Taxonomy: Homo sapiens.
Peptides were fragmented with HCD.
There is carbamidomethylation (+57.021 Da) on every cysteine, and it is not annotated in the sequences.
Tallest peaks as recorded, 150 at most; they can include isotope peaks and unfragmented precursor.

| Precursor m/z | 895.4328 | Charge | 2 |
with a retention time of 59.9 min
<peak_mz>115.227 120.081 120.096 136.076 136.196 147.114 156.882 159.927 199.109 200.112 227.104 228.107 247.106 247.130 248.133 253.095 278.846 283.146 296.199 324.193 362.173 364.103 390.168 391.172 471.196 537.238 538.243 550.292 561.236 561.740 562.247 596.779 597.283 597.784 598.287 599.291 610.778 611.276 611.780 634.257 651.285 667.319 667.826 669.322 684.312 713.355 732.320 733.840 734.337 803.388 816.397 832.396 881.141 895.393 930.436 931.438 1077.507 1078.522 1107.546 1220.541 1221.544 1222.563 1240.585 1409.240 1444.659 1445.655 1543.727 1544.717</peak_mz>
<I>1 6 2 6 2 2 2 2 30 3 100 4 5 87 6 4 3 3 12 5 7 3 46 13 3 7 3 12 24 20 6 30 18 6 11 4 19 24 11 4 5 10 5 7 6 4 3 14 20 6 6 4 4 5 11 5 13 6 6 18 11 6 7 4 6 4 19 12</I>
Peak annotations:
- 120.081: Imm-F
- 136.076: Imm-Y
- 247.130: y(2)
- 248.133: y(2) iso1
- 296.199: a(3)
- 324.193: b(3)
- 390.168: int(PEY)
- 391.172: int(PEY) iso1
- 537.238: int(PEYF)
- 538.243: int(PEYF) iso1
- 550.292: b(5)
- 651.285: int(PEYFN)
- 669.322: y(6)
- 713.355: b(6)
- 733.840: y(12)(2+)
- 734.337: y(12)(2+) iso1
- 816.397: y(7)
- 930.436: y(8)
- 931.438: y(8) iso1
- 1077.507: y(9)
- 1222.563: y(10)-H2O
- 1240.585: y(10)
- 1444.659: b(12)
- 1445.655: b(12) iso1
- 1543.727: b(13)
Putative peptide: [Gln->pyro-Glu]-QLVPEYFNFAHDVLD - 90%
Modifications: cyclisation to pyroglutamate on the N-terminus; Molecular formula: C85H116N18O25; Calculated monoisotopic mass: 1788.8359 Da; Mass error: +8.5 ppm; Source protein: Acyl-coenzyme A synthetase ACSM5, mitochondrial (ACSM5, Q6NUN0); Species: Homo sapiens; Order taken from the database: Q1-V3, P4-E5, A10-D12, L14-D15